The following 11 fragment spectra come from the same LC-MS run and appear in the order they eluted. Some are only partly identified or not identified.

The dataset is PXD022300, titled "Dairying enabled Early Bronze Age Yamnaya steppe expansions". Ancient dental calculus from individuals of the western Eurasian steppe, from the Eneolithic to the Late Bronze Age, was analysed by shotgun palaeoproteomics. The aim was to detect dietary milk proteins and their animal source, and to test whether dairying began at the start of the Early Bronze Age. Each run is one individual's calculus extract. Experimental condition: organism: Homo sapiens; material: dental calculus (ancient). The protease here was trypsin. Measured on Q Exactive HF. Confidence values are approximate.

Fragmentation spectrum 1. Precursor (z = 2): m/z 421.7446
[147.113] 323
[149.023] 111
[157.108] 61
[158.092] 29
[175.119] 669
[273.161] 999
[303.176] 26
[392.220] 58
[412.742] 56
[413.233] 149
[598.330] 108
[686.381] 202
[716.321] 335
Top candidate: no reliable match

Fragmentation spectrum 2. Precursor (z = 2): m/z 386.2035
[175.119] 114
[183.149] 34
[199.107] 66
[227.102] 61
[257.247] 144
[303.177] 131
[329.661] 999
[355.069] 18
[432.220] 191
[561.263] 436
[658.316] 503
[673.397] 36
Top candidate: not identified

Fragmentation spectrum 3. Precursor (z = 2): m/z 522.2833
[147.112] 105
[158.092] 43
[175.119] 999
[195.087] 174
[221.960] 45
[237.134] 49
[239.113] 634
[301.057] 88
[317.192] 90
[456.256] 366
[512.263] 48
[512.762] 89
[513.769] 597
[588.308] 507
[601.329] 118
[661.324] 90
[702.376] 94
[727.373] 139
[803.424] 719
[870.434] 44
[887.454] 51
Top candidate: not identified

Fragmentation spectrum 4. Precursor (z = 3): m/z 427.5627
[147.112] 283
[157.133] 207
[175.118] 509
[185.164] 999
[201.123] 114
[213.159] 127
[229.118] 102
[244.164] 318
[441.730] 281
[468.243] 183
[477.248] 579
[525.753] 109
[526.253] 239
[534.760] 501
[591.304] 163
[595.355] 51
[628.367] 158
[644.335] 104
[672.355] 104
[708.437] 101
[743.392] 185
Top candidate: not identified

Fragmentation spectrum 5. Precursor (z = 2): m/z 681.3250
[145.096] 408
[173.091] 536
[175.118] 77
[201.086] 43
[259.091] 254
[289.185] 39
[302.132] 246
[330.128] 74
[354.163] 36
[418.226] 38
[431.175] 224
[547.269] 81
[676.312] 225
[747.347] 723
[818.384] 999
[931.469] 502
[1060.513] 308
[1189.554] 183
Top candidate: TAEEVAWERDR (85%)
Molecular formula: C57H88N18O21; Monoisotopic mass: 1360.6371 Da; Error: -1.2 ppm; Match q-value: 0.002
Assigned peaks: y1 (175.118) | y7 (931.469) | y8 (1060.513) | y9 (1189.554) | b2 (173.091) | b3 (302.132) | b4 (431.175) | a2 (145.096) | int(AE) (201.086) | int(EE) (259.091) | int(AEE) (330.128)

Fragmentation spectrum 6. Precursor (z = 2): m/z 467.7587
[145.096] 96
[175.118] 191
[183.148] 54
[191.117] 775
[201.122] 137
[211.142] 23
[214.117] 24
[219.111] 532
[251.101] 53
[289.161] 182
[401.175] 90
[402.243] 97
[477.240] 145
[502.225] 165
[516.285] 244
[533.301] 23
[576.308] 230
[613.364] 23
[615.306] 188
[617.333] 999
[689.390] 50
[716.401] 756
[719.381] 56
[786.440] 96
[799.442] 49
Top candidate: AFVTNIGGR (95%)
Molecular formula: C41H67N13O12; Monoisotopic mass: 933.5032 Da; Error: -0.4 ppm; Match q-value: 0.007
Assigned peaks: y1 (175.118) | y3 (289.161) | y4 (402.243) | y5 (516.285) | y6 (617.333) | y7 (716.401) | b2 (219.111) | a2 (191.117) | int(VT) (201.122)

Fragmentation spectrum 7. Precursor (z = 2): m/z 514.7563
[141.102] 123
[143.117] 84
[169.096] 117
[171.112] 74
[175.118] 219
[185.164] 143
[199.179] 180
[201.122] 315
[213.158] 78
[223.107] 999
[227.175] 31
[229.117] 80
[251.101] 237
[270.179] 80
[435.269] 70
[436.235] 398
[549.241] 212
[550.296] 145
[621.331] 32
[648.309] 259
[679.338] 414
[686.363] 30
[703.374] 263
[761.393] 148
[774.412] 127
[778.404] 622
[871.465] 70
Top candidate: SYVEDFIR (90%)
Molecular formula: C47H69N11O15; Monoisotopic mass: 1027.4975 Da; Error: +0.6 ppm; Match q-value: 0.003
Assigned peaks: y1 (175.118) | y3 (435.269) | y4 (550.296) | y5 (679.338) | y6 (778.404) | b2 (251.101) | a2 (223.107) | int(VE-CO) (201.122) | int(VE) (229.117)

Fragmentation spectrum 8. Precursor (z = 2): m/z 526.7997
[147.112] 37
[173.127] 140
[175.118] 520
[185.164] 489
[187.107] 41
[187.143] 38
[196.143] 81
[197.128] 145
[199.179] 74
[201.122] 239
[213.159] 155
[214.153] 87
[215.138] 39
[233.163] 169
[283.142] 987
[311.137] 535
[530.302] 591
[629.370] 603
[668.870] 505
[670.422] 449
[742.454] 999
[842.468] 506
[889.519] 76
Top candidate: YFLVVNAAR (90%)
Molecular formula: C50H77N13O12; Monoisotopic mass: 1051.5815 Da; Error: +3.2 ppm; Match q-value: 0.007
Assigned peaks: y1 (175.118) | y5 (530.302) | y6 (629.370) | y7 (742.454) | y8 (889.519) | b2 (311.137) | a2 (283.142) | int(LV-CO) (185.164) | int(LV) (213.159)

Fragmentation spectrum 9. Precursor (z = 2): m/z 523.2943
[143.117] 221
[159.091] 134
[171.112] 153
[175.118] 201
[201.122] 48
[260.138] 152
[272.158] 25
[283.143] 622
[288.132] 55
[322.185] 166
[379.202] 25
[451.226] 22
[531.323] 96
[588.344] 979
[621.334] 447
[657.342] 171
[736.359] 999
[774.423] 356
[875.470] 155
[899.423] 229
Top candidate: GLTWGGSLVR (95%)
Molecular formula: C47H76N14O13; Monoisotopic mass: 1044.5716 Da; Error: +2.3 ppm; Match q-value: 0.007
Assigned peaks: y1 (175.118) | y5 (531.323) | y6 (588.344) | y7 (774.423) | y8 (875.470) | b2 (171.112) | b3 (272.158) | y7-NH3(2+) (379.202) | a2 (143.117) | int(SL) (201.122) | int(TW-CO) (260.138) | int(TW) (288.132) | imm W (159.091)

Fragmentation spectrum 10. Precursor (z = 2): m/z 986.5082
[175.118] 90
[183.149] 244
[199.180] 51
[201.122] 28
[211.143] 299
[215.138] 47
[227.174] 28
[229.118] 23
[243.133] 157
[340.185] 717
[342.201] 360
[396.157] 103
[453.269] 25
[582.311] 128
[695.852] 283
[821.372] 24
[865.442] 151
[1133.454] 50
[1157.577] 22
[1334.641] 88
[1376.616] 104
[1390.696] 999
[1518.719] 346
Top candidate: LEPLEPGGPNFEFVDAIK (60%)
Assigned peaks: y13 (1390.696) | y13(2+) (695.852) | y16(2+) (865.442) | b2 (243.133) | b3 (340.185) | b4 (453.269) | b5 (582.311) | a2 (215.138) | int(PL-CO) (183.149) | int(PL) (211.143)

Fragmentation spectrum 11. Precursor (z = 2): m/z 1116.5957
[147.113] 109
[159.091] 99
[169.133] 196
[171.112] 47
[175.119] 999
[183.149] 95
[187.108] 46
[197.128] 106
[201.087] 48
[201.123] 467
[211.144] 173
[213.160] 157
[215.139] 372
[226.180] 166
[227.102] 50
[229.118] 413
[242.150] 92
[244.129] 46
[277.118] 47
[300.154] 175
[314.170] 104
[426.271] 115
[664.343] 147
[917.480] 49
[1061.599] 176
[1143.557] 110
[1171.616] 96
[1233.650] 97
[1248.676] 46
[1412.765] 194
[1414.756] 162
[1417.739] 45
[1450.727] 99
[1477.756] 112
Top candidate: no peptide assigned